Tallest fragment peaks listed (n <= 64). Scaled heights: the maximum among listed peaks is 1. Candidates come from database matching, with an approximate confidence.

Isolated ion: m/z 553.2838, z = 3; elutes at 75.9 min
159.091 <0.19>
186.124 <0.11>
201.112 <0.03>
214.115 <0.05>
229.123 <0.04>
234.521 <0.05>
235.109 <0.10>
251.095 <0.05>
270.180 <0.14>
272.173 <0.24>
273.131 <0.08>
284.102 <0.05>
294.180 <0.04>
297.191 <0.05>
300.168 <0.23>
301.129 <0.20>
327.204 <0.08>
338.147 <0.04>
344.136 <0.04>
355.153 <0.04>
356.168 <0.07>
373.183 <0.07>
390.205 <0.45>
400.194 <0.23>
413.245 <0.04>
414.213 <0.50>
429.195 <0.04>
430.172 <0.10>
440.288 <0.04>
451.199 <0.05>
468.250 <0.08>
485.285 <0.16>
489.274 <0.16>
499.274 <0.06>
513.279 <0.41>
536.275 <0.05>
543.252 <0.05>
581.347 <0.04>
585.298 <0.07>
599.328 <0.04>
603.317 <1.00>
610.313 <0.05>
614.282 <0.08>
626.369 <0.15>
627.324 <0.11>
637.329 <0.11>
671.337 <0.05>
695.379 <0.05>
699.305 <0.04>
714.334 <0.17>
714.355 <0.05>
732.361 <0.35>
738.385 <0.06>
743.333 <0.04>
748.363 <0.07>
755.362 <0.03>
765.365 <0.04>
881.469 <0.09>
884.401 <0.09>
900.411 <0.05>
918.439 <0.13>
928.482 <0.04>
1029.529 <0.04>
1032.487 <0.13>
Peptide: IWNVINWENVSQR 0.99
Mods: none
Monoisotopic mass: 1656.8372 Da
Precursor error: -4.6 ppm
Bond coverage: 9 of 12
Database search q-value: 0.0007
Source protein: Superoxide dismutase [Mn], mitochondrial (Sod2, P07895)
Location: 204-216
Protein's organism: Rattus norvegicus
Stretches of unproven order: I1-W2, S11-R13
Identified fragments:
ion	m/z
imm W	159.091
a2	272.173
internal WN-CO	273.131
b2	300.168
internal WN	301.129
internal NVI	327.204
y3-NH3	373.183
y3	390.205
internal WNV	400.194
b3	414.213
internal NWE	430.172
a4	485.285
y4	489.274
b4	513.279
internal INWE	543.252
y5	603.317
b5	626.369
y11-NH3^2	671.337
y6-H2O	714.355
y6	732.361
y7	918.439
y8	1032.487

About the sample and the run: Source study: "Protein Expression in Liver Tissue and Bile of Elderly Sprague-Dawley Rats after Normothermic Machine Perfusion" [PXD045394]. Material from Rattus norvegicus was analysed. Sample conditions: strain: Sprague-Dawley; material: liver tissue. Digestion protease: trypsin. The data come from impact II.